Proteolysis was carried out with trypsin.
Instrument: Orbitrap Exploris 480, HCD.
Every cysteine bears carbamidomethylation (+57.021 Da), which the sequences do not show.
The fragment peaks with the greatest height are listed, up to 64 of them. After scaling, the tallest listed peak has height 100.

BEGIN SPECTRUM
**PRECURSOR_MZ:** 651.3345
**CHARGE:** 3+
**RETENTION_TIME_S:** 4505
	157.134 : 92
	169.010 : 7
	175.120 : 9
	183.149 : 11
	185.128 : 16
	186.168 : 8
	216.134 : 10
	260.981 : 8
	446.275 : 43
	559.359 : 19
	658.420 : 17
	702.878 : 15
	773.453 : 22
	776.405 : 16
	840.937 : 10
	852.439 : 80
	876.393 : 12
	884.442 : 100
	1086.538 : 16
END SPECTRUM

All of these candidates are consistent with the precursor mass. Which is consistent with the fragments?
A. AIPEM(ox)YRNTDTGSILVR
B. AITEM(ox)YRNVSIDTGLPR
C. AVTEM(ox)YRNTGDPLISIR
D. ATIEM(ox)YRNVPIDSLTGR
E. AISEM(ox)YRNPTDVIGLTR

Option E. Matched fragment ions of the b and y series: 3 for A, 3 for B, 4 for C, 2 for D and 9 for E.

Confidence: 0.99
Ions assigned: a2 (157.134), y1 (175.120), b2 (185.128), y4 (446.275), y5 (559.359), y6 (658.420), y12++ (702.878), y7 (773.453), y13++ (776.405), y15-CH4SO++ (852.439), y15++ (884.442)